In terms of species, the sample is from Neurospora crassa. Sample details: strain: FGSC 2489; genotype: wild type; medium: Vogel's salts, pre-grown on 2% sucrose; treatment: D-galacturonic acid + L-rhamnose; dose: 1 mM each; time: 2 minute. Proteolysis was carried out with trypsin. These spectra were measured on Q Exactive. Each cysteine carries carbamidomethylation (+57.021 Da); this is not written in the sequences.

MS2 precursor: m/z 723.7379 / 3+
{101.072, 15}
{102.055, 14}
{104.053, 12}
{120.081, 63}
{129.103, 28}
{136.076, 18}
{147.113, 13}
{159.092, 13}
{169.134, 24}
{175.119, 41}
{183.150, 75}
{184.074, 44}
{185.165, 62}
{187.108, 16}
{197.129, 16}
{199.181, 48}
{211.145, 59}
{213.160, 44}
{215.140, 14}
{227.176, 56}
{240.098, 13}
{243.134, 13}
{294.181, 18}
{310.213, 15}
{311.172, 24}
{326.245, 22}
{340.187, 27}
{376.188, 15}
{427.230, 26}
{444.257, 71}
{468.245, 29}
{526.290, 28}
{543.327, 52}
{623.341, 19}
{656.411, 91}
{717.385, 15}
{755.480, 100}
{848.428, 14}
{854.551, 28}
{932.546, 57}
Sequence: LVEDFLMPIEQVVIVPTAR (confidence 0.99)
Calculated monoisotopic mass: 2168.1915 Da
Backbone bonds with an ion: 9 of 18
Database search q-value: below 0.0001
Protein match: Pantoate--beta-alanine ligase (pan-4, Q7S8P2)
Location: 281-299
Taxon: Neurospora crassa
Stretches of unproven order: L1-V2, E3-L6, P8-Q11, P16-A18
Peak identities: 101.072: immonium Q | 102.055: immonium E | 104.053: immonium M | 120.081: immonium F | 169.134: internal VP-CO | 175.119: y1 | 183.150: internal PI-CO | 185.165: a2 | 197.129: internal VP | 211.145: internal PI | 213.160: b2 | 215.140: internal IE-CO | 243.134: internal IE | 310.213: internal IVP | 340.187: internal PIE | 376.188: internal DFL | 427.230: y4-NH3 | 444.257: y4 | 468.245: internal PIEQ | 543.327: y5 | 656.411: y6 | 717.385: b6 | 755.480: y7 | 848.428: b7 | 854.551: y8